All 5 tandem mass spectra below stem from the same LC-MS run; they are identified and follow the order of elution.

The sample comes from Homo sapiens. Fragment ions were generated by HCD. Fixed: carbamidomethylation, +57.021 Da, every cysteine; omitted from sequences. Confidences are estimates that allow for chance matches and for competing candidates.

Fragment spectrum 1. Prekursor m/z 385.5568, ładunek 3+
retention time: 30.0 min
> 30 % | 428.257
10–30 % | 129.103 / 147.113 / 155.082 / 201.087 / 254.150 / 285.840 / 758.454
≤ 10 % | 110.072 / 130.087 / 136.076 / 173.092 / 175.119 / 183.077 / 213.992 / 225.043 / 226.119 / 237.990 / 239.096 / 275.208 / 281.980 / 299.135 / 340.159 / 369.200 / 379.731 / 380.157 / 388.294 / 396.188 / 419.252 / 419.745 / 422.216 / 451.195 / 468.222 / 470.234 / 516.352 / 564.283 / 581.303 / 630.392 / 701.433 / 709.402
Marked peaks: y1-H2O = 129.10 | y1-NH3 = 130.09 | y1 = 147.11 | int PG = 155.08 | a2 = 173.09 | b2-H2O = 183.08 | b2 = 201.09 | int PGA = 226.12 | int VPG = 254.15 | y2 = 275.21 | y9+++ = 285.84 | y8++ = 379.73 | y3 = 388.29 | y9-NH3++ = 419.75 | y9++ = 428.26 | int PGANGA = 468.22 | y5 = 516.35 | y6 = 630.39 | y7 = 701.43 | y8 = 758.45
First choice: EAVPGANGAIKK
Assignment confidence: near certain, 99%
Close rivals: none
Matched intensity: 75%

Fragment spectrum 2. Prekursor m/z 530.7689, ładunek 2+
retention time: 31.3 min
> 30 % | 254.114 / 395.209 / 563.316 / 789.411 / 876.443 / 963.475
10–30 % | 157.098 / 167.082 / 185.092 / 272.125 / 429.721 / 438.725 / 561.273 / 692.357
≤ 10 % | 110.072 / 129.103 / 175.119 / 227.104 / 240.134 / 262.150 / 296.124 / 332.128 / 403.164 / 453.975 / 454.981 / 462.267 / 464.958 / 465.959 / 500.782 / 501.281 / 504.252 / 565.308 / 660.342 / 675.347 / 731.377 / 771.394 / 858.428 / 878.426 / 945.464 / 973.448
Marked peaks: a2 = 157.10 | b2-H2O = 167.08 | y1 = 175.12 | b2 = 185.09 | int PE = 227.10 | b3-H2O = 254.11 | y2 = 262.15 | b3 = 272.13 | y7++ = 395.21 | y8-H2O++ = 429.72 | y8++ = 438.73 | y4 = 462.27 | y5 = 563.32 | y6 = 692.36 | y7-H2O = 771.39 | y7 = 789.41 | y8-H2O = 858.43 | y8 = 876.44 | y9-H2O = 945.46 | y9 = 963.48
First choice: PSSPETSLSR
Assignment confidence: near certain, 99%
Close rivals: none
Matched intensity: 79%

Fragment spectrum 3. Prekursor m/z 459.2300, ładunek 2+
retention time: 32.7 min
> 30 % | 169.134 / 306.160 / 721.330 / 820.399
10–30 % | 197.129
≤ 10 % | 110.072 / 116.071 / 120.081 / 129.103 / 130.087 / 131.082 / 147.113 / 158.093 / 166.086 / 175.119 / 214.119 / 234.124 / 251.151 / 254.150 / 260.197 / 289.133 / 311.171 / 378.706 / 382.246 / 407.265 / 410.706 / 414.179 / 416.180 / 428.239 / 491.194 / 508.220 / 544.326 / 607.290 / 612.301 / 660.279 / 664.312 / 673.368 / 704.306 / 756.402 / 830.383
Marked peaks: y1-NH3 = 158.09 | a2 = 169.13 | y1 = 175.12 | b2 = 197.13 | int VGG = 214.12 | b3 = 254.15 | y2-NH3 = 289.13 | y2 = 306.16 | b4 = 311.17 | y8++ = 410.71 | y4-NH3 = 491.19 | y4 = 508.22 | y5 = 607.29 | b7 = 612.30 | y6 = 664.31 | y7-NH3 = 704.31 | y7 = 721.33 | y8 = 820.40
First choice: PVGGVSDMR
Assignment confidence: near certain, 99%
Close rivals: none
Matched intensity: 82%

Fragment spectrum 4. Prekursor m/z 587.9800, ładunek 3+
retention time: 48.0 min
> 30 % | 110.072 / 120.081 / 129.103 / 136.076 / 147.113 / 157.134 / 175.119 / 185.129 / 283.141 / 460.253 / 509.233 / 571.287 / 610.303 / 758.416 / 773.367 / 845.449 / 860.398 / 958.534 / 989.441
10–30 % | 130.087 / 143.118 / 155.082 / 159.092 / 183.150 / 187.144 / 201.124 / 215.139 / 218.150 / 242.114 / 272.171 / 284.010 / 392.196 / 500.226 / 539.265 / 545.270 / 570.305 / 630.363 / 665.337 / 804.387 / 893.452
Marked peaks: y1-H2O = 129.10 | y1-NH3 = 130.09 | imm Y = 136.08 | y1 = 147.11 | b2-H2O = 155.08 | y2-NH3 = 201.12 | y2 = 218.15 | b3-H2O = 242.11 | int PGQ = 283.14 | y5 = 460.25 | int PGQYV = 545.27 | y6-NH3 = 571.29 | y8 = 758.42 | b8 = 804.39 | y9 = 845.45 | y10 = 958.53
First choice: ATSPGQYVLSGLQGGQAK
Assignment confidence: very likely, 90%
Close rivals: none
Matched intensity: 43%

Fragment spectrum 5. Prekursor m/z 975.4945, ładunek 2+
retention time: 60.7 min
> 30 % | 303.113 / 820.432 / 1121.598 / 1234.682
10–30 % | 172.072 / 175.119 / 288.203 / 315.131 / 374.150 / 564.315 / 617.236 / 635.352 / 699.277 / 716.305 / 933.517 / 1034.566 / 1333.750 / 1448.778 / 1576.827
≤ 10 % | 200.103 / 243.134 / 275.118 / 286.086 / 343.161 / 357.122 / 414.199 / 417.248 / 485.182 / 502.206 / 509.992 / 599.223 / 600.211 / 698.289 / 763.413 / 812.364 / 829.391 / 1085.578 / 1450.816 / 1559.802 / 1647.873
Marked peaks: b2 = 172.07 | y1 = 175.12 | int AQ = 200.10 | int EL = 243.13 | a3 = 275.12 | b3-NH3 = 286.09 | y2 = 288.20 | b3 = 303.11 | int AQD = 315.13 | int QDV = 343.16 | b4-NH3 = 357.12 | b4 = 374.15 | int AQDV = 414.20 | y3 = 417.25 | b5-NH3 = 485.18 | b5 = 502.21 | y4 = 564.32 | b6-H2O = 599.22 | b6-NH3 = 600.21 | b6 = 617.24 | y5 = 635.35 | b7-H2O = 698.29 | b7-NH3 = 699.28 | b7 = 716.31 | y6 = 763.41 | b8-NH3 = 812.36 | y7 = 820.43 | b8 = 829.39 | y8 = 933.52 | y9 = 1034.57 | y10 = 1121.60 | y11 = 1234.68 | y12 = 1333.75 | y13 = 1448.78 | y14-NH3 = 1559.80 | y14 = 1576.83 | y15 = 1647.87
First choice: NGMAQDVISTIGQAFELR
Assignment confidence: near certain, 99%
Close rivals: none
Matched intensity: 97%